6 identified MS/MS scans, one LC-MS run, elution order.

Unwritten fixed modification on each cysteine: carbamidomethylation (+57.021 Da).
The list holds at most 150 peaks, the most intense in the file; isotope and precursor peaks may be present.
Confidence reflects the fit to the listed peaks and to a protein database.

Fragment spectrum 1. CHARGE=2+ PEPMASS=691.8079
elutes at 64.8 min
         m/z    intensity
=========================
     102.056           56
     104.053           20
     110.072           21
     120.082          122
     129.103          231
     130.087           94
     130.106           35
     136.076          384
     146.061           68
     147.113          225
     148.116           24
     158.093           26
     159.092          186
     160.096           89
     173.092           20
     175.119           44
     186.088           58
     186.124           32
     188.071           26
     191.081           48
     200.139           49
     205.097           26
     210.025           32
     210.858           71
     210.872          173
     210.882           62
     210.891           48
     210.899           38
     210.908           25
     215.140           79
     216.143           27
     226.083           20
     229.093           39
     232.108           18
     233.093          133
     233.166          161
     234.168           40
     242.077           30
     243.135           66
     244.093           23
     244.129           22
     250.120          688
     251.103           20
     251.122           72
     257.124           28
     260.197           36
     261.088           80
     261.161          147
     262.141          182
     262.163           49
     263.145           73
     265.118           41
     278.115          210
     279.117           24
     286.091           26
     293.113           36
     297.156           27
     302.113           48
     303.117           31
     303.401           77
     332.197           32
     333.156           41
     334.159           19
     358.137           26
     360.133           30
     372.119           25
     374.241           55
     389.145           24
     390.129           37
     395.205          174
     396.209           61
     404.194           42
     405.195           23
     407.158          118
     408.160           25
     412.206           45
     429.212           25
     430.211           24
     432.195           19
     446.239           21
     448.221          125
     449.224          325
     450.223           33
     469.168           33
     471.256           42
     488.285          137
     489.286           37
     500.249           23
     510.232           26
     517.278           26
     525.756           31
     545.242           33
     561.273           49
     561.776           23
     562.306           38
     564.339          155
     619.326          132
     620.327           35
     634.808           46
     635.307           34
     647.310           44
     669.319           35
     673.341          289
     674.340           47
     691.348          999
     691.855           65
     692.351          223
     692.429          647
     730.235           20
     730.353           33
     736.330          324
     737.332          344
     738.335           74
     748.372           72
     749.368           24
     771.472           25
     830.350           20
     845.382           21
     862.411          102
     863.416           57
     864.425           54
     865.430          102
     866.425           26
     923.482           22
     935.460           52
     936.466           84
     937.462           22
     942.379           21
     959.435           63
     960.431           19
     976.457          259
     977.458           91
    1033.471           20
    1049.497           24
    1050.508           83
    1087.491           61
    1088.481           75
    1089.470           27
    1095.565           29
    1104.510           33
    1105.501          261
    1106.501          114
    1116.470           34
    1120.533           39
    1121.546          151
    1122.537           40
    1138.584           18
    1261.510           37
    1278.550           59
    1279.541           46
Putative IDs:
  NYENNEMNNIK (prob. 99%)
Peak identities: 250.120 a2+, 136.076 Y immonium, 1105.501 y9+, 976.457 y8+, 129.103 y1-H2O+, 147.113 y1+, 278.115 b2+, 488.285 y4+, 619.326 y5+, 407.158 b3+, 1106.501 y9+ iso1, 862.411 y7+, 130.087 y1-NH3+, 977.458 y8+ iso1, 261.088 b2-NH3+, 1088.481 y9-NH3+, 251.122 a2+ iso1, 748.372 y6+, 959.435 y8-NH3+, 1087.491 y9-H2O+, 863.416 y7+ iso1, 102.056 E immonium, 374.241 y3+, 864.425 y7+ iso2, 471.256 y4-NH3+, 489.286 y4+ iso1, 390.129 b3-NH3+, 260.197 y2+, 130.106 y1-H2O+ iso1, 620.327 y5+ iso1, 730.353 y6-H2O+, 360.133 internal MNN, 358.137 internal ENN, 408.160 b3+ iso1, 148.116 y1+ iso1, 389.145 b3-H2O+, 279.117 b2+ iso1, 845.382 y7-NH3+, 104.053 M immonium, 960.431 y8-NH3+ iso1

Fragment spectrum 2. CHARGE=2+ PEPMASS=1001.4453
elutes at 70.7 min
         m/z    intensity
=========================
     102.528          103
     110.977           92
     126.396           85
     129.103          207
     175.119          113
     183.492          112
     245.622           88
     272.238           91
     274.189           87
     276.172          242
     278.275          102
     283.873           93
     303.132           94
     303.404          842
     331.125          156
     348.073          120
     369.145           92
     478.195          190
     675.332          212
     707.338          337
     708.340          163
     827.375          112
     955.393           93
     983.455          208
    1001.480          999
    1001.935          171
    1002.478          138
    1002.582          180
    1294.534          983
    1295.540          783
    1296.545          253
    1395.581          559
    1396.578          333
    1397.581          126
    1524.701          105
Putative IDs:
  SDGAFKTPENMSYHCTR as its M+1 isotope (prob. 90%)
Peak identities: 1294.534 y10+, 1295.540 y10+ iso1, 1395.581 y11+, 707.338 b7+, 1396.578 y11+ iso1, 1296.545 y10+ iso2, 276.172 internal FK, 478.195 b5+, 708.340 b7+ iso1, 331.125 b4+, 1397.581 y11+ iso2, 175.119 y1+, 303.132 a4+

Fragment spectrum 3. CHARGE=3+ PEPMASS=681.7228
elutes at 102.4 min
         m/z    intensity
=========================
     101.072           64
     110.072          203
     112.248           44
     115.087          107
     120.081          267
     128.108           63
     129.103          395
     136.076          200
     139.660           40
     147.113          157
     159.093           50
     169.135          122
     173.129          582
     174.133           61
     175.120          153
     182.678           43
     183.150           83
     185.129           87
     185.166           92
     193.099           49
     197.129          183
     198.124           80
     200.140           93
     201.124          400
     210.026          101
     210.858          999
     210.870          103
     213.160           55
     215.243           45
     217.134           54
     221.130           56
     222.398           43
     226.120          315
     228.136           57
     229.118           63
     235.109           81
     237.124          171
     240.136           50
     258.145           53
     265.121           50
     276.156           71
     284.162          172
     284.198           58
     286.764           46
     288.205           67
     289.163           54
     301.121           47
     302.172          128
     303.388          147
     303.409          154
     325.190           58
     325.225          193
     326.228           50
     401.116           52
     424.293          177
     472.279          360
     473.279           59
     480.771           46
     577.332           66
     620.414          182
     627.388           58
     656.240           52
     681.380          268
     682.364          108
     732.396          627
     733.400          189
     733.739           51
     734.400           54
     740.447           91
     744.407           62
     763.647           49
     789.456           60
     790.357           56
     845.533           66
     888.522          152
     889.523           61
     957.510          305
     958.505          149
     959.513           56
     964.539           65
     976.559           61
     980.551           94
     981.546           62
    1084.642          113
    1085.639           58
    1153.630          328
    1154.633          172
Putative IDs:
  TVTYPVKVPVPQPYPVEK as its M+2 isotope (prob. 99%)
Peak identities: 732.396 y6+, 173.129 a2+, 201.124 b2+, 129.103 y1-H2O+, 472.279 y4+, 1153.630 y10+, 957.510 y8+, 136.076 Y immonium, 325.225 internal PVK, 733.400 y6+ iso1, 620.414 internal PVKVPV, 424.293 internal PVKV, 284.162 b3-H2O+, 1154.633 y10+ iso1, 147.113 y1+, 888.522 b8+, 958.505 y8+ iso1, 302.172 b3+, 1084.642 b10+, 276.156 y2+, 101.072 Q immonium, 174.133 a2+ iso1, 889.523 b8+ iso1, 789.456 b7+, 473.279 y4+ iso1, 325.190 internal VPQ, 1085.639 b10+ iso1, 959.513 y8+ iso2, 734.400 y6+ iso2, 258.145 y2-H2O+, 326.228 internal PVK iso1

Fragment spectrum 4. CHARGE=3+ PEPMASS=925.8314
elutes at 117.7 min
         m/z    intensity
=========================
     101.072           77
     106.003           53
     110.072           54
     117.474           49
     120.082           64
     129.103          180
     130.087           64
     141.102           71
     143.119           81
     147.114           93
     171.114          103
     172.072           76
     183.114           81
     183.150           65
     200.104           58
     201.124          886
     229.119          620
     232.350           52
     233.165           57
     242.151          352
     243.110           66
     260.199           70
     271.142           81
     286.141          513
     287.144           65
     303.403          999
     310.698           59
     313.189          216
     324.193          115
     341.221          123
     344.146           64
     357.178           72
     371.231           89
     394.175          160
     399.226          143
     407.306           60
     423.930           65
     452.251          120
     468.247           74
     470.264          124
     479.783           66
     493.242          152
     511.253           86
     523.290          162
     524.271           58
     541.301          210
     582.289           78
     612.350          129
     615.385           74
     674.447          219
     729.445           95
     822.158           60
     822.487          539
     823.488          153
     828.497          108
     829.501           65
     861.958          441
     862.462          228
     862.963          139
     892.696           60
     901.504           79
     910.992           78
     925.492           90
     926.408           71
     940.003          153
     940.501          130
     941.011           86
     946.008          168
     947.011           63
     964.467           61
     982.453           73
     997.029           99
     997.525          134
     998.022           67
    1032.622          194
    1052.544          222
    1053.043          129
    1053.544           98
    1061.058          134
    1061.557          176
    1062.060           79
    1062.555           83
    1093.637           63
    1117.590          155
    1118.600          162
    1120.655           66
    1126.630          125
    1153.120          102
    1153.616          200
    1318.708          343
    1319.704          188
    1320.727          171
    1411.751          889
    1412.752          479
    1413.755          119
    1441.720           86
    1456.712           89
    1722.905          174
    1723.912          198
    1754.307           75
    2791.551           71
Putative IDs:
  EVLQALQNGVPALADEPERQQEVLK as its M+1 isotope (prob. 90%)
Peak identities: 201.124 a2+, 229.119 b2+, 861.958 y15++, 862.462 y15++ iso1, 1052.544 y19-NH3++, 313.189 internal LQA, 541.301 b5+, 1153.616 y21++ iso1, 1723.912 y15+ iso1, 129.103 y1-H2O+, 1061.557 y19++ iso1, 1722.905 y15+, 523.290 b5-H2O+, 1117.590 y20++, 940.003 y17++, 862.963 y15++ iso2, 997.525 y18++ iso1, 1061.058 y19++, 940.501 y17++ iso1, 1053.043 y19-NH3++ iso1, 1126.630 y9+, 470.264 b4+, 341.221 internal VLQ, 452.251 b4-H2O+, 324.193 b3-H2O+, 1153.120 y21++, 997.029 y18++, 1053.544 y19-NH3++ iso2, 147.114 y1+, 941.011 y17++ iso2, 1062.555 y19++ iso3, 271.142 internal NGV, 1062.060 y19++ iso2, 101.072 Q immonium, 468.247 internal PALAD, 357.178 internal QEV, 260.199 y2+, 998.022 y18++ iso2, 130.087 y1-NH3+, 524.271 b5-NH3+

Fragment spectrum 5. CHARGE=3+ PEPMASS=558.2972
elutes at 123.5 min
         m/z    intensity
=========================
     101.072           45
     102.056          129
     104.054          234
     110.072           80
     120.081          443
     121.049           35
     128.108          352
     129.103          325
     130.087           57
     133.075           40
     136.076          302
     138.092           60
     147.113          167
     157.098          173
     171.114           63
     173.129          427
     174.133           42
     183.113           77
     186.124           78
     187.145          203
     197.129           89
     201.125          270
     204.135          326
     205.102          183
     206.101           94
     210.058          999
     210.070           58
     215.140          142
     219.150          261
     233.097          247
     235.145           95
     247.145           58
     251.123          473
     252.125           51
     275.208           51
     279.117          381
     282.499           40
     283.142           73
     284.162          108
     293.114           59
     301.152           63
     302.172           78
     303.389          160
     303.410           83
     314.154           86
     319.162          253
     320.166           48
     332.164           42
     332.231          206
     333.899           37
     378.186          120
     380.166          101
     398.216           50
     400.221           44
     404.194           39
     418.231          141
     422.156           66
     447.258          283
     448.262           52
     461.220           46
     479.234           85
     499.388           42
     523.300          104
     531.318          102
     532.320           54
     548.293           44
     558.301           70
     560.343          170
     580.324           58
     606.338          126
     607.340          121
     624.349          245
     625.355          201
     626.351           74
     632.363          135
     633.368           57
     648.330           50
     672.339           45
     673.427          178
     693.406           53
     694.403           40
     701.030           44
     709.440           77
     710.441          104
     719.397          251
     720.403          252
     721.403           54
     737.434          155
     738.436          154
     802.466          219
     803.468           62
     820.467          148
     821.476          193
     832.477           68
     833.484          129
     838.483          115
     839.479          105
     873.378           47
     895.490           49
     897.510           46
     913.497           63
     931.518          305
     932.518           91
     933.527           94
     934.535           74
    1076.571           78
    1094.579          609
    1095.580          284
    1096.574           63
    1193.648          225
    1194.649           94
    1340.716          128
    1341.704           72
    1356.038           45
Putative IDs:
  VTMFVYEELIDGKK as its M+1 isotope (prob. 99%)
Peak identities: 1094.579 y9+, 120.081 F immonium, 173.129 a2+, 129.103 y1-H2O+, 931.518 y8+, 136.076 Y immonium, 1095.580 y9+ iso1, 447.258 y4+, 201.125 b2+, 104.054 M immonium, 1193.648 y10+, 802.466 y7+, 332.231 y3+, 673.427 y6+, 560.343 y5+, 147.113 y1+, 102.056 E immonium, 1340.716 y11+, 378.186 internal MFV, 380.166 internal TMF, 933.527 y8+ iso2, 1194.649 y10+ iso1, 932.518 y8+ iso1, 314.154 b3-H2O+, 479.234 b4+, 1076.571 y9-H2O+, 183.113 b2-H2O+, 934.535 y8+ iso3, 422.156 internal YEE, 913.497 y8-H2O+, 1096.574 y9+ iso2, 301.152 internal DGK, 803.468 y7+ iso1, 130.087 y1-NH3+, 448.262 y4+ iso1, 275.208 y2+, 461.220 b4-H2O+, 174.133 a2+ iso1, 332.164 b3+

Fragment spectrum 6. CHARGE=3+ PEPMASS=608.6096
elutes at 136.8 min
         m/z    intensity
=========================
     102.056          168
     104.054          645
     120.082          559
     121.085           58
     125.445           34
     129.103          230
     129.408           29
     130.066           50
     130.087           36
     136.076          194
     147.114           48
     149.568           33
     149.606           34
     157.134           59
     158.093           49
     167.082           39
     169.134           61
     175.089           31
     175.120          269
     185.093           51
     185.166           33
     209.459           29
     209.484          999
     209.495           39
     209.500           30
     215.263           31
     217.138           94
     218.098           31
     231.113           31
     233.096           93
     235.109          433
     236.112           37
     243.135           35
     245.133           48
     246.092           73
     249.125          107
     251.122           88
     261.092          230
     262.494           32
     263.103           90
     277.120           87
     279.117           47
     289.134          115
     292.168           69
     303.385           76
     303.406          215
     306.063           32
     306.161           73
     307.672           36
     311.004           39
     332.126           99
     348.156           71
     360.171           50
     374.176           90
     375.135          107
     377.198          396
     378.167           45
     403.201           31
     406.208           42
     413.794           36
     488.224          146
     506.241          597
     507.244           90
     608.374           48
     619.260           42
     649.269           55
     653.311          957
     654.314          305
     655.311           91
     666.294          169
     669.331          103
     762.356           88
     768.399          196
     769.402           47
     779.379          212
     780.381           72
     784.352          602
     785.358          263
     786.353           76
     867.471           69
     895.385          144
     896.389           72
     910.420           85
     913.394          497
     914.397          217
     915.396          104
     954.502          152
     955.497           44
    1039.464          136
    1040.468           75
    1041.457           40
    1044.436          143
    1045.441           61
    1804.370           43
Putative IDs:
  YKNMELMEMFEAMR as its M+1 isotope (prob. 99%)
Peak identities: 653.311 y5+, 104.054 M immonium, 784.352 y6+, 506.241 y4+, 120.082 F immonium, 913.394 y7+, 377.198 y3+, 654.314 y5+ iso1, 175.120 y1+, 785.358 y6+ iso1, 261.092 internal ME, 914.397 y7+ iso1, 779.379 b6+, 136.076 Y immonium, 666.294 b5+, 102.056 E immonium, 895.385 y7-H2O+, 1044.436 y8+, 1039.464 b8+, 289.134 y2-NH3+, 249.125 internal FE-CO, 375.135 internal NME, 915.396 y7+ iso2, 217.138 internal LM-CO, 233.096 internal ME-CO, 507.244 y4+ iso1, 374.176 internal MEL, 251.122 internal MF-CO, 762.356 b6-NH3+, 277.120 internal FE, 910.420 b7+, 1040.468 b8+ iso1, 306.161 y2+, 246.092 internal NM, 896.389 y7-H2O+ iso1, 780.381 b6+ iso1, 348.156 internal FEA, 292.168 b2+, 1045.441 y8+ iso1, 121.085 F immonium iso1, 649.269 b5-NH3+, 360.171 y3-NH3+, 158.093 y1-NH3+, 245.133 internal LM, 279.117 internal MF, 406.208 b3+, 243.135 internal EL, 218.098 internal NM-CO

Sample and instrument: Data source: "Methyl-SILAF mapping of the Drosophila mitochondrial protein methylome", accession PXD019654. The sample derives from Drosophila melanogaster. The peptides come from proteins digested with trypsin. The method of fragmentation was HCD.